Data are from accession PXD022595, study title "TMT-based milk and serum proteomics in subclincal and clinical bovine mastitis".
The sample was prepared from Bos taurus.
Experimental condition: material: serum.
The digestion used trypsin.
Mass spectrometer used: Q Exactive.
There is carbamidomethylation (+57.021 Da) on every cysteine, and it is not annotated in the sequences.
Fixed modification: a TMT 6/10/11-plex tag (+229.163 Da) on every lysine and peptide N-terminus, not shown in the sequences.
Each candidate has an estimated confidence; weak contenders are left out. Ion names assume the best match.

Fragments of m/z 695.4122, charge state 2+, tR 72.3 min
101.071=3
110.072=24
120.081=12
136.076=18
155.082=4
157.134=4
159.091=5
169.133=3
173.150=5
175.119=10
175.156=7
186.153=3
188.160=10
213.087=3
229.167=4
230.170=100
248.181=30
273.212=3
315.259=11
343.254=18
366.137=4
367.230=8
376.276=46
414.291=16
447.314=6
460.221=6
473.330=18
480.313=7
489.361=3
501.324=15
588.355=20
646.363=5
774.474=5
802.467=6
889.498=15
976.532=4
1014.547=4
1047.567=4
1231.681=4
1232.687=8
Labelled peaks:
120.081  Imm-F
230.170  cleaved tag
315.259  a1
343.254  b1
376.276  y1
414.291  b2
473.330  a3
501.324  b3
588.355  y3
774.474  a6
802.467  b6
889.498  y6
976.532  y7
1014.547  b8
1047.567  y8
Best match: LASPGFPDK (almost certain, 99%)
Modified residues: only the fixed ones
Matched intensity: 61%
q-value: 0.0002
Protein match: Complement C1s subcomponent (MASP2, E1BJ49)
Order not fixed by the main ion series: P4-F6, P7-D8